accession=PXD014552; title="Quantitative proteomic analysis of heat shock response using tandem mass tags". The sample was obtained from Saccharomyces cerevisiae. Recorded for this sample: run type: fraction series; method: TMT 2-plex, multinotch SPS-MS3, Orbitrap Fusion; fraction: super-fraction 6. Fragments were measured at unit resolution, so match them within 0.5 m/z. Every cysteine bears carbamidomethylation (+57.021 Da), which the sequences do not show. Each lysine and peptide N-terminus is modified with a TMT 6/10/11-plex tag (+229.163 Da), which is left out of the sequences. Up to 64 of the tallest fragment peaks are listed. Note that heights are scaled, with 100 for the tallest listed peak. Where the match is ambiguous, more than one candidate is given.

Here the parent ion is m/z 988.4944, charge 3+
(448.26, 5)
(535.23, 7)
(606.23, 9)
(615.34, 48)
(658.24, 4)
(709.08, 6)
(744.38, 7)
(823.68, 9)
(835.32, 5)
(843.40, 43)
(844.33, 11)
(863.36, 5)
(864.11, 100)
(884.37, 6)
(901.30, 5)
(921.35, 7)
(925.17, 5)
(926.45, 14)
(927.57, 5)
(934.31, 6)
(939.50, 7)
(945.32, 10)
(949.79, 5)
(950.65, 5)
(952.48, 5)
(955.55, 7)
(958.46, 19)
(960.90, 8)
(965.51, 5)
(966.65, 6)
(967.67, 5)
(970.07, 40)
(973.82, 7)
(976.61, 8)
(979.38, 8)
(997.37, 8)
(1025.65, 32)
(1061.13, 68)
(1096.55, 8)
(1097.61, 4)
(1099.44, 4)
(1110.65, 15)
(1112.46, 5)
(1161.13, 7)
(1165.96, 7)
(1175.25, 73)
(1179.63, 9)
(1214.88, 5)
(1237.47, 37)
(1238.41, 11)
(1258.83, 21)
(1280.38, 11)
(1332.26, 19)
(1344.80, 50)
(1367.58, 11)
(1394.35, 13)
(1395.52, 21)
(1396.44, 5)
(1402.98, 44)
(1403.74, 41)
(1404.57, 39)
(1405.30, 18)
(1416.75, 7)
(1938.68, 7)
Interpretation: AFSACCVPDYFTKDVEPIETR, probability 99%
Modifications: only the fixed ones | Calculated mass: 2962.4611 Da | Precursor mass error: +0.1 ppm | Matched intensity: 67% | Protein match: Guanine nucleotide-binding protein subunit beta 1 (GPB1, Q08886) | Species: Saccharomyces cerevisiae
Fragment matches: 615.34: y5; 744.38: y6; 843.40: y7; 958.46: y8; 1416.75: y10; 709.08: y10 2+; 864.11: y12 2+; 921.35: y13 2+; 970.07: y14 2+; 1099.44: y16 2+; 1179.63: y17 2+; 1258.83: y19 2+; 1332.26: y20 2+; 448.26: b2; 535.23: b3; 606.23: b4; 926.45: b6; 1025.65: b7; 1237.47: b9; 1061.13: b14 2+; 1110.65: b15 2+; 1175.25: b16 2+; 1280.38: b18 2+; 1344.80: b19 2+; 1395.52: b20 2+; 997.37: a7; 844.33: y7 isotope; 927.57: b6 isotope; 1238.41: b9 isotope